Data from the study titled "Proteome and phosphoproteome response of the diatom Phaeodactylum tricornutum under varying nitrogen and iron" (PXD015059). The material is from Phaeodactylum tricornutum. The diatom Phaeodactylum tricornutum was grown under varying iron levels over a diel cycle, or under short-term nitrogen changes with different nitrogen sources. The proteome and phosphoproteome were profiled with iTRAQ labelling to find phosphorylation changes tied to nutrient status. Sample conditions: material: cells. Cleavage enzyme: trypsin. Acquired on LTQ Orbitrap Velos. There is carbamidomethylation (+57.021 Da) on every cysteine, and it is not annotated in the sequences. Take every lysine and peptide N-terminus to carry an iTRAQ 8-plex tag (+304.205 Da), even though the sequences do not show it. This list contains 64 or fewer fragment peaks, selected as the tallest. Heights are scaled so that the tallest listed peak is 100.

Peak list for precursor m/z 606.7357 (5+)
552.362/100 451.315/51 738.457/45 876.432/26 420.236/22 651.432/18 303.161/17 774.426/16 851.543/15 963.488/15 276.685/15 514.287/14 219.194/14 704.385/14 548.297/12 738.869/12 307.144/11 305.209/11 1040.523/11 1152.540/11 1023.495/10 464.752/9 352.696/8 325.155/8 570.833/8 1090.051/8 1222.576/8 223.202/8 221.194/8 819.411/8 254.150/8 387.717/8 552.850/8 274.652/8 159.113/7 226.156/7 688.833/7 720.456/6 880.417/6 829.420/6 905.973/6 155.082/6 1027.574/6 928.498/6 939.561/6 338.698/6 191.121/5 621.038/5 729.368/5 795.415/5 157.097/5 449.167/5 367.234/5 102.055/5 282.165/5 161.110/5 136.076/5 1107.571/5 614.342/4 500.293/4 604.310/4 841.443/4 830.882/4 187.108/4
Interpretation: DQGVDGFEPKEDPGVISVTK
Est. probability: 99%
Modifications: only the fixed ones | Error: -2.1 ppm | Explained intensity: 67% | Bonds covered: 16 of 19 | Species: Phaeodactylum tricornutum | Neutral mass: 3028.642 Da
Marked peaks: 102.06 -> Imm-E, 155.08 -> int. PG, 157.10 -> int. GV, 159.11 -> int. SV-CO, 187.11 -> int. SV, 254.15 -> int. PGV, 276.69 -> y(2)++, 305.21 -> intact tag, 367.23 -> int. PGVI, 420.24 -> b(1), 449.17 -> int. DGFE, 451.32 -> y(1), 548.30 -> b(2), 552.36 -> y(2), 552.85 -> y(8)++, 651.43 -> y(3), 704.39 -> b(4), 720.46 -> y(4)-H2O, 738.46 -> y(4), 774.43 -> int. PKED, 819.41 -> b(5), 841.44 -> b(10)++, 851.54 -> y(5), 876.43 -> b(6), 905.97 -> b(11)++, 928.50 -> int. PKEDPG, 939.56 -> y(12)++, 963.49 -> b(12)++, 1023.50 -> b(7), 1040.52 -> b(14)++, 1090.05 -> b(15)++, 1152.54 -> b(8)